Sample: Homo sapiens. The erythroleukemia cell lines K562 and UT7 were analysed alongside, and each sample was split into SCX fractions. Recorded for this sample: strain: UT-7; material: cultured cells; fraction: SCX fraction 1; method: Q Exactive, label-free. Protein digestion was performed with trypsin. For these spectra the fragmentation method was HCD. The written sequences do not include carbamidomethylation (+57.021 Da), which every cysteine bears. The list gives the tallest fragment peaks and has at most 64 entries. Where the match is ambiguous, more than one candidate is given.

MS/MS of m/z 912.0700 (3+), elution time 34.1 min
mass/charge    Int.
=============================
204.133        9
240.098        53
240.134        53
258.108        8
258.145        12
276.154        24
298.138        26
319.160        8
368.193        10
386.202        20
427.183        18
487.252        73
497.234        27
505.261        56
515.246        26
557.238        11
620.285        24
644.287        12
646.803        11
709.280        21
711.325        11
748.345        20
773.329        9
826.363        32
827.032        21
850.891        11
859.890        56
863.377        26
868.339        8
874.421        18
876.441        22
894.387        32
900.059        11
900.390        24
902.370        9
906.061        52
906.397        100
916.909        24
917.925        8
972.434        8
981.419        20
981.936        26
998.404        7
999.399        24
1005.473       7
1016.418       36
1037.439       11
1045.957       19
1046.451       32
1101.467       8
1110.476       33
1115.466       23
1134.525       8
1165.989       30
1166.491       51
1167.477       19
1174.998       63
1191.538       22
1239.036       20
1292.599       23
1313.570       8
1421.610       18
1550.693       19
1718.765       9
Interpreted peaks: internal QE-H2O at 240.098 | internal QE at 258.108 | y2-H2O at 258.145 | y2 at 276.154 | internal PAE at 298.138 | y3-H2O at 386.202 | internal PAEE at 427.183 | y4-H2O at 487.252 | y4 at 505.261 | internal KQEE at 515.246 | b9++ at 557.238 | y5 at 620.285 | b5 at 644.287 | y11++ at 646.803 | y12++ at 711.325 | y6 at 748.345 | b6 at 773.329 | y15-H2O++ at 850.891 | y15++ at 859.890 | y7 at 876.441 | b7 at 902.370 | prec-H2O+++ at 906.061 | prec-NH3+++ at 906.397 | y16++ at 916.909 | y17-H2O++ at 972.434 | y17++ at 981.419 | b8-H2O at 998.404 | b8-NH3 at 999.399 | y8 at 1005.473 | b8 at 1016.418 | y18-NH3++ at 1037.439 | y18++ at 1045.957 | y18++ 13C at 1046.451 | y19-H2O++ at 1101.467 | y19++ at 1110.476 | b19++ at 1115.466 | y9 at 1134.525 | b20++ at 1165.989 | b10-H2O at 1166.491 | b10-NH3 at 1167.477 | y10 at 1191.538 | y11 at 1292.599 | b11 at 1313.570 | y13 at 1550.693 | y15 at 1718.765
Candidates, best first:
1. (carb)-SQKQEEENPAEETGEEKQDTQEK [near certain]
Modifications: carbamylation on the N-terminus
Chemical formula: C108H172N32O51
Calculated monoisotopic mass: 2733.1849 Da
Error: +1.2 ppm
Matched intensity: 72%
Source protein: Alpha-endosulfine (ENSA, O43768)
Protein positions: 2-24
Precursor neutral mass: 2733.188 Da